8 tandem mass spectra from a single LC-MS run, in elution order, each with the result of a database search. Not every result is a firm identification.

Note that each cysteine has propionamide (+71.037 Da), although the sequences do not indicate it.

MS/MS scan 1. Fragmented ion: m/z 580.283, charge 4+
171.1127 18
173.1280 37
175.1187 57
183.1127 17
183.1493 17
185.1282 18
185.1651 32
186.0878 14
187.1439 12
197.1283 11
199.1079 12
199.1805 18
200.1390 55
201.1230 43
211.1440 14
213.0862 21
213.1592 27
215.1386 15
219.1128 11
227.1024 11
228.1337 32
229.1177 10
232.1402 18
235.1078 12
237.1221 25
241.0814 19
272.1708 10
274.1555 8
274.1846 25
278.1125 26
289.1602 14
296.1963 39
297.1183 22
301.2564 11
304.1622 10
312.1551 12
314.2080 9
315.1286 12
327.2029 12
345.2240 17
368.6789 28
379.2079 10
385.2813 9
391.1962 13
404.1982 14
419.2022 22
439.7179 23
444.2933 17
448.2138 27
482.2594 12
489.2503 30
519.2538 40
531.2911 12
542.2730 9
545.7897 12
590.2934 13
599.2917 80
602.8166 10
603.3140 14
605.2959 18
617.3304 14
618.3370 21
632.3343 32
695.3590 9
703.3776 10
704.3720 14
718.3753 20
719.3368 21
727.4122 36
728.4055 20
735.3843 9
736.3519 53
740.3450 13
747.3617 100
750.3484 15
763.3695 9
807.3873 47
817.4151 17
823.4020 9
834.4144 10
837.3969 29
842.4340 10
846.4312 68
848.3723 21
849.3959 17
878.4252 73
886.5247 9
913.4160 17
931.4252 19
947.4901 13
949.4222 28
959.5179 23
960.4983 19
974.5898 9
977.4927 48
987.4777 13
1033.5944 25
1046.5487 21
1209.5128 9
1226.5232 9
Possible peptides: unidentified

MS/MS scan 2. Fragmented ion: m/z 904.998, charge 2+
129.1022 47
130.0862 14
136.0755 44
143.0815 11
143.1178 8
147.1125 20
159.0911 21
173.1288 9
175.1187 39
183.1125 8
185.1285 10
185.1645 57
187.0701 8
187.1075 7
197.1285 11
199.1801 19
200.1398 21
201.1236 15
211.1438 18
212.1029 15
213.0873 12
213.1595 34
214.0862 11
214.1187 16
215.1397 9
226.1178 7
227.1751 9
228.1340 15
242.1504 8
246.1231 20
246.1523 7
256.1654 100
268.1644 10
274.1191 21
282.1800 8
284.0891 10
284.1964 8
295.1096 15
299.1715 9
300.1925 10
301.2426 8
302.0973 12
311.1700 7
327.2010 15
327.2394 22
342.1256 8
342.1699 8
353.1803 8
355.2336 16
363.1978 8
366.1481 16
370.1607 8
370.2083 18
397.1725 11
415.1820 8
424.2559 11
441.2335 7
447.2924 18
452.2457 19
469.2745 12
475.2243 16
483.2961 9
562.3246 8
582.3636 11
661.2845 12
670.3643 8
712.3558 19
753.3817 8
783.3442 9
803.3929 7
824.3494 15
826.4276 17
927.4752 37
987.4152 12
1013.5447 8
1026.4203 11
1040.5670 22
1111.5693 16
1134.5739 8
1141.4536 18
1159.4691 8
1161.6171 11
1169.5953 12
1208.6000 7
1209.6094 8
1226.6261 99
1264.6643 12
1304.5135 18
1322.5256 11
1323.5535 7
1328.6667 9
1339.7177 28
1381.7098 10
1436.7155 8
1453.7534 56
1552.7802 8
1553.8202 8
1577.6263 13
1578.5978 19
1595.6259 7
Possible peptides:
* AALVNLGELTTYDTAKK selected as M+1 | secure, 99%
PTMs: none; Elemental formula: C80H134N20O27; Backbone bonds with an ion: 12 of 16; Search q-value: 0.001; Source protein: Mitochondrial carrier protein (PANT1444_LOCUS5938, A0A7S0EB55)
Fragment assignments: 256.17 [b3+]; 1226.63 [y11+]; 1453.75 [y13+]; 129.10 [y1-H2O+]; 136.08 [imm Y]; 927.48 [y8+]; 1339.72 [y12+]; 327.24 [a4+]; 1040.57 [y9+]; 147.11 [y1+]; 452.25 [b5-NH3+]; 447.29 [y4+]; 826.43 [y7+]; 355.23 [b4+]; 327.20 [int LVN]; 130.09 [y1-NH3+]; 469.27 [b5+]; 1169.60 [y10+]; 582.36 [b6+]; 143.08 [b2+]; 1209.61 [y11-NH3+]; 1436.72 [y13-NH3+]; 562.32 [y5+]; 284.20 [int ALV]; 670.36 [y12++]; 1208.60 [y11-H2O+]

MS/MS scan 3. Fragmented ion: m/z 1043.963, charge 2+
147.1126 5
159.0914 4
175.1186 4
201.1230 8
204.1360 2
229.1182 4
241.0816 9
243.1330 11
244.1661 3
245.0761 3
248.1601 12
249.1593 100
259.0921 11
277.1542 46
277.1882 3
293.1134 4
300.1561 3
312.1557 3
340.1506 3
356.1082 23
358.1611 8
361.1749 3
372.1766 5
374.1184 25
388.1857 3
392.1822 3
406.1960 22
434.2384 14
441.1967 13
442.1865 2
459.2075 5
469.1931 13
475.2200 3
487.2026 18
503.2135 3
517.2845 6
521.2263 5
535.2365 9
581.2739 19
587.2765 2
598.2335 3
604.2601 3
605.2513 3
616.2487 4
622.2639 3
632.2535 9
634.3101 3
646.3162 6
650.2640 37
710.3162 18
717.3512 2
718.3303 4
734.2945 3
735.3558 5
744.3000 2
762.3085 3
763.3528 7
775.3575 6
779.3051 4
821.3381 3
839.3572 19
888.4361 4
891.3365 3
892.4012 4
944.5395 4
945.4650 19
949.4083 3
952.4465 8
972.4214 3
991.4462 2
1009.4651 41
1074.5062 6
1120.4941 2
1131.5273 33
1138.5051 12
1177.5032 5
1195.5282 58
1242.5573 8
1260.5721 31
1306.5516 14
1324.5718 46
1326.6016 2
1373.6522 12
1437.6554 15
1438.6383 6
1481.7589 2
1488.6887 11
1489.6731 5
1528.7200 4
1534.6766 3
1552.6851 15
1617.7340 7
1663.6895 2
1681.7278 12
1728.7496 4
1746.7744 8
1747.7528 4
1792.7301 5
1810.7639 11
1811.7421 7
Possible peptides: no peptide assigned

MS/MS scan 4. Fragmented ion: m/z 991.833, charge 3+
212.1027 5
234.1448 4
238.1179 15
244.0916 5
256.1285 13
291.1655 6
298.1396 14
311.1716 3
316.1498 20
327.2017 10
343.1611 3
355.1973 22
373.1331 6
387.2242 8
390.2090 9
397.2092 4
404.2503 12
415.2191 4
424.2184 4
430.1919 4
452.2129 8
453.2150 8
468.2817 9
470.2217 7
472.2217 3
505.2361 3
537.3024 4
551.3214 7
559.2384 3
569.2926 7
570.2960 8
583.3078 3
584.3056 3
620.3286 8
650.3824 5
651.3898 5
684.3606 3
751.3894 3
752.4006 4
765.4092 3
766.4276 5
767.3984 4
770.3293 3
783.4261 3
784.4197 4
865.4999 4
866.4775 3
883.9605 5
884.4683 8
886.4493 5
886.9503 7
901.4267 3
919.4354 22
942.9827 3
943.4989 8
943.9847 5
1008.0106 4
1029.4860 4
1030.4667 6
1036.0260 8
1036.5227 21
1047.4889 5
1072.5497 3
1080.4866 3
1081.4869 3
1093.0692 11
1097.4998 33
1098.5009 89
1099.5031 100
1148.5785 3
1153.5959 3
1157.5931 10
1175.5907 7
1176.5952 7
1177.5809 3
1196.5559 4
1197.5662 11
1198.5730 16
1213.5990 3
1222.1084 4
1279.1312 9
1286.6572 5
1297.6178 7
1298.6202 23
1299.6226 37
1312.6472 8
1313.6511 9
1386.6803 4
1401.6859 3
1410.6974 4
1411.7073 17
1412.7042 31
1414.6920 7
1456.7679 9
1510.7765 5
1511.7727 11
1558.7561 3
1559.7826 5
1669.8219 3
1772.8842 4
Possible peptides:
* VTDVNEELGEIGGVFVHKQPSDTDLGSK selected as M+3 | secure, 98%
PTMs: none; Elemental formula: C128H204N34O47; Backbone bonds with an ion: 15 of 27; Source protein: Uncharacterized protein (PANT1444_LOCUS10839, A0A7S0EMT2)
Fragment assignments: 1412.70 [b14+]; 919.44 [y9+]; 1036.52 [y20++ isotope]; 316.15 [b3+]; 1411.71 [y13+]; 298.14 [b3-H2O+]; 404.25 [y4+]; 327.20 [int IGGV]; 1313.65 [y12+ isotope]; 387.22 [y4-NH3+]; 620.33 [y6+]; 1036.03 [y20++]; 1312.65 [y12+]; 886.95 [y17++ isotope]; 1176.60 [y11+ isotope]; 1175.59 [y11+]; 291.17 [y3+]; 1030.47 [y10-NH3+]; 373.13 [int NEE]; 886.45 [y17++]; 1047.49 [y10+]; 430.19 [int TDVN]; 1029.49 [y10-H2O+]; 415.22 [b4+]; 234.14 [y2+]; 397.21 [b4-H2O+]; 942.98 [y18++]; 770.33 [b7-NH3+]; 1148.58 [y22-NH3++]; 901.43 [y9-H2O+]; 343.16 [int VNE]

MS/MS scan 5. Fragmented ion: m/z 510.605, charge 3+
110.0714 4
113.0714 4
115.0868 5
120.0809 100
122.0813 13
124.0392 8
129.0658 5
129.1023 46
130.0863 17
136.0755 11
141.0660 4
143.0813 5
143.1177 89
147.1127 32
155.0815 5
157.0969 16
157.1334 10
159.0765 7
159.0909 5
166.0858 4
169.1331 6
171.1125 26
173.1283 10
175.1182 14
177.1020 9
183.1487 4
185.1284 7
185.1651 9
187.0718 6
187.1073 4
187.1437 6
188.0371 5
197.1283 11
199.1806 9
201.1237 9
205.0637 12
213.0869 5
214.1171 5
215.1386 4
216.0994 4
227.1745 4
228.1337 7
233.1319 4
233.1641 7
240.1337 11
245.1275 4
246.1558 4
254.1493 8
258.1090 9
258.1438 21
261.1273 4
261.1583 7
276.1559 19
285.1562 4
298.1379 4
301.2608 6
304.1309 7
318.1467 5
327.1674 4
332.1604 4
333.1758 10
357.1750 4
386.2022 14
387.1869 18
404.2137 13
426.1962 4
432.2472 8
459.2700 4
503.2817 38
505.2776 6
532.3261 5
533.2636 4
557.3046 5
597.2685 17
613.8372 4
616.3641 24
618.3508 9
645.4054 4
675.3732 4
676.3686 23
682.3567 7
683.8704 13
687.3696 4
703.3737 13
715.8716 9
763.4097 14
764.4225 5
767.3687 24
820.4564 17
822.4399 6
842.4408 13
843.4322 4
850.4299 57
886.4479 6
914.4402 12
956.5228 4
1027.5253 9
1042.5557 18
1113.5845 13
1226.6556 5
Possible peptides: not identified

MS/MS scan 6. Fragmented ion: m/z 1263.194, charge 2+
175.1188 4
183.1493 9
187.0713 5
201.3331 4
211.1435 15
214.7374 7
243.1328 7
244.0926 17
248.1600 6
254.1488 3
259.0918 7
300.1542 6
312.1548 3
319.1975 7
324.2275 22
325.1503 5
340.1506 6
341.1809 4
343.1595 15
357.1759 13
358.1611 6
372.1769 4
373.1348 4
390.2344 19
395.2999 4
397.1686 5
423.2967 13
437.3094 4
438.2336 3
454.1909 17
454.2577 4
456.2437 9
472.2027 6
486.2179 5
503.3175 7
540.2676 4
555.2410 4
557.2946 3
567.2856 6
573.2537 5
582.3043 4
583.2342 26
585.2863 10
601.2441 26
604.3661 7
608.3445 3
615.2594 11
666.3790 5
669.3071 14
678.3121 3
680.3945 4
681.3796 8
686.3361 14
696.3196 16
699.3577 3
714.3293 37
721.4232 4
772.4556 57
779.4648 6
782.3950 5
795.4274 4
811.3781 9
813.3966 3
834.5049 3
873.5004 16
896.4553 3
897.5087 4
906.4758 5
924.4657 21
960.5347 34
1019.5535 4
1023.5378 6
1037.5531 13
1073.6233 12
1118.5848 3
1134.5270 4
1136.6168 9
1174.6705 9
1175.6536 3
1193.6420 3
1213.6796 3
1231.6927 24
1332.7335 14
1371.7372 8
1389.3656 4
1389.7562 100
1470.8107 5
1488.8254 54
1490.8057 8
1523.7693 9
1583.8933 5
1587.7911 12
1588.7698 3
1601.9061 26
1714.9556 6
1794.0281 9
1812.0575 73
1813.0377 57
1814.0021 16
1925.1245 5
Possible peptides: no confident match

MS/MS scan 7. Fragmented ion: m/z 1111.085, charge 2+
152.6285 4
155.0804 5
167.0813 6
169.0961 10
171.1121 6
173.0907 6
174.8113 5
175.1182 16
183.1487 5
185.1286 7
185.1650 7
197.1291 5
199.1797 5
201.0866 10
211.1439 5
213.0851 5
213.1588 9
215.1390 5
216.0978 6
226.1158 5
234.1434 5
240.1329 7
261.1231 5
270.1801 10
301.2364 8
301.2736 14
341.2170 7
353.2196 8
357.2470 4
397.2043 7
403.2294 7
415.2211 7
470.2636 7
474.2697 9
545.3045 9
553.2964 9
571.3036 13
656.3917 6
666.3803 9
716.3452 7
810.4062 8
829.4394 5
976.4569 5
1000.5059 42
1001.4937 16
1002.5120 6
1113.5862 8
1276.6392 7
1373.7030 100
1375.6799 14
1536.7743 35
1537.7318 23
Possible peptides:
* GVLAETLYPYLPSAEAAAGAGAK selected as M+1 | secure, 99%
PTMs: none; Elemental formula: C101H158N24O32; Backbone bonds with an ion: 12 of 22; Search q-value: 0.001; Source protein: Vacuolar protein sorting-associated protein 45 (PANT1444_LOCUS18183, A0A7S0NCH0)
Fragment assignments: 1373.70 [y15+]; 1000.51 [y12+]; 1536.77 [y16+]; 571.30 [b6+]; 270.18 [b3+]; 201.09 [int AE]; 666.38 [b7-H2O+]; 474.27 [y6+]; 545.30 [y7+]; 213.16 [int VL]; 553.30 [b6-H2O+]; 1113.59 [y13+]; 403.23 [y5+]; 185.13 [int LA]; 1276.64 [y14+]; 415.22 [int LAET]; 185.17 [int VL-CO]; 341.22 [b4+]; 470.26 [b5+]; 173.09 [int AE-CO]; 261.12 [int YP]; 829.44 [b8-H2O+]; 183.15 [int LP-CO]; 215.14 [int TL]; 197.13 [int TL-H2O]; 211.14 [int LP]

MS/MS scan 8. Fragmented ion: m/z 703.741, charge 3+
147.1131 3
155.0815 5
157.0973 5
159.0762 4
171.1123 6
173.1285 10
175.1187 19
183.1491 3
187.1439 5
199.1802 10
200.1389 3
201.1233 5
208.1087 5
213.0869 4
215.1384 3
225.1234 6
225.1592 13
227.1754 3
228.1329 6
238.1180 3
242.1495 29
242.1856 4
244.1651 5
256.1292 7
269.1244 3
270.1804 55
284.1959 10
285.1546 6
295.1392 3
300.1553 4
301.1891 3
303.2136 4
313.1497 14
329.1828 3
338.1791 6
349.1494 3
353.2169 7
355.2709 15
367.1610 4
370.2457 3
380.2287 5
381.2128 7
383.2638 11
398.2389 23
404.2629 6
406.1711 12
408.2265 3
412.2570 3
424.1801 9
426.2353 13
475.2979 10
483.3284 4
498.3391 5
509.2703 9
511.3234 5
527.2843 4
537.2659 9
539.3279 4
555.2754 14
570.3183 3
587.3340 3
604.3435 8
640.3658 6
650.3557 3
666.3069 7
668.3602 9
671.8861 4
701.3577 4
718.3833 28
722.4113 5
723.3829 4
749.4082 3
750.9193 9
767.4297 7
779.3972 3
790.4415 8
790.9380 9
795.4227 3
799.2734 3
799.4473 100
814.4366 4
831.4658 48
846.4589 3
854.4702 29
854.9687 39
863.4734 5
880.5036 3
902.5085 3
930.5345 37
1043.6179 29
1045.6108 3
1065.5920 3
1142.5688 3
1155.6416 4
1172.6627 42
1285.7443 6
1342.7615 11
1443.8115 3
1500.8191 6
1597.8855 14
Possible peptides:
* VGIIQPGTGIELVLNEATKR selected as M+1 | secure, 99%
PTMs: none; Elemental formula: C93H162N26O29; Backbone bonds with an ion: 18 of 19; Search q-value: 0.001; Source protein: Uncharacterized protein (PANT1444_LOCUS8815, A0A7S0EL18)
Fragment assignments: 799.45 [y15++]; 270.18 [b3+]; 831.47 [y7+]; 1172.66 [y10+]; 854.97 [y16-NH3++]; 930.53 [y8+]; 854.47 [y16-H2O++]; 1043.62 [y9+]; 242.15 [int IQ]; 718.38 [y6+]; 175.12 [y1+]; 355.27 [a4+]; 555.28 [int PGTGIE]; 313.15 [int PGTG]; 1597.89 [y15+]; 426.24 [int PGTGI]; 383.26 [b4+]; 1342.76 [y12+]; 475.30 [y4+]; 284.20 [int GII]; 199.18 [int II-CO]; 790.94 [y15-NH3++]; 750.92 [y14++]; 604.34 [y5+]; 790.44 [y15-H2O++]; 256.13 [int PGT]; 171.11 [int GI]; 1285.74 [y11+]; 228.13 [int LN]; 404.26 [y3+]; 863.47 [y16++]; 157.10 [b2+]; 511.32 [b5+]; 722.41 [y13++]; 155.08 [int PG]; 300.16 [int GIE]; 671.89 [y12++]; 483.33 [a5+]; 701.36 [y6-NH3+]; 814.44 [y7-NH3+]; 303.21 [y2+]; 242.19 [a3+]; 1155.64 [y10-NH3+]; 159.08 [int GT]; 200.14 [int LN-CO]; 329.18 [int GTGI]; 227.18 [int II]; 412.26 [int GIIQ]; 1065.59 [b11+]; 301.19 [int ATK]; 238.12 [int PGT-H2O]; 1443.81 [y13+]

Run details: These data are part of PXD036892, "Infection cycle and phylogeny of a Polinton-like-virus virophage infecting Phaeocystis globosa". Recorded for this sample: method: Q Exactive HF. Peptides were generated by digestion with trypsin. Fragmented by HCD.